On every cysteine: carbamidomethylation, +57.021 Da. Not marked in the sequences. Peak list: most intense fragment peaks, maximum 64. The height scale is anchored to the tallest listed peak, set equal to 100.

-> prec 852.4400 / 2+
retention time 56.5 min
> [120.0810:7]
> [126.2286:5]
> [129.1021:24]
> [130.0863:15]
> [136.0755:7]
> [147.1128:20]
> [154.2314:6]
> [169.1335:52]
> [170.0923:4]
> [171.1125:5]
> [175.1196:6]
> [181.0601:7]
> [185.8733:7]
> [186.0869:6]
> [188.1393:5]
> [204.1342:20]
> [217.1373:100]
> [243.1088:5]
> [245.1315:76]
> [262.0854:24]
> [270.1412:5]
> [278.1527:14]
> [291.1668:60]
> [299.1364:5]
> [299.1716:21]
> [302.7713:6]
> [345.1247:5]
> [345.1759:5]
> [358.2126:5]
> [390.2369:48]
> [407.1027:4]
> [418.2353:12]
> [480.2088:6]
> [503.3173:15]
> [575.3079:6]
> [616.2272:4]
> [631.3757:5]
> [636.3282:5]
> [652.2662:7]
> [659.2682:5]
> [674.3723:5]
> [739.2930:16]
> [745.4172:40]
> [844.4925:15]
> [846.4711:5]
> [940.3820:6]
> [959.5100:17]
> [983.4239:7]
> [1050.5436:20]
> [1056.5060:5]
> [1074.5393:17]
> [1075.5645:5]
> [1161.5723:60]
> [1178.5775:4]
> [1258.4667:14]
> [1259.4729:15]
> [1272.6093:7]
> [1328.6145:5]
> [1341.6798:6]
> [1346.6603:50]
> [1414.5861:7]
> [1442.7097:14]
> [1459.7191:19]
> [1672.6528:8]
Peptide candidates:
#1 IMLGQSDDVNQLVSGK: 99%
Mods: none; Elemental formula: C71H122N20O26S; Error: +5.5 ppm; Backbone bonds with an ion: 13 of 15; Organism: Drosophila melanogaster; Order not fixed by the main ion series: I1-M2, G4-Q5
Annotated peaks: y1-H2O (129.1021), y1-NH3 (130.0863), y1 (147.1128), LG internal (171.1125), GQ internal (186.0869), y2 (204.1342), a2 (217.1373), NQ internal (243.1088), b2 (245.1315), y3 (291.1668), LGQ internal (299.1716), b3 (358.2126), y4 (390.2369), y5 (503.3173), y6 (631.3757), y7 (745.4172), y8 (844.4925), y9 (959.5100), y10 (1074.5393), y11 (1161.5723), y12-NH3 (1272.6093), y13 (1346.6603), y14-NH3 (1442.7097), y14 (1459.7191)

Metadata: The origin of the sample is Drosophila melanogaster. Experimental condition: material: flight muscle. Cleavage enzyme: trypsin. Instrument = Q Exactive HF; fragmentation = HCD.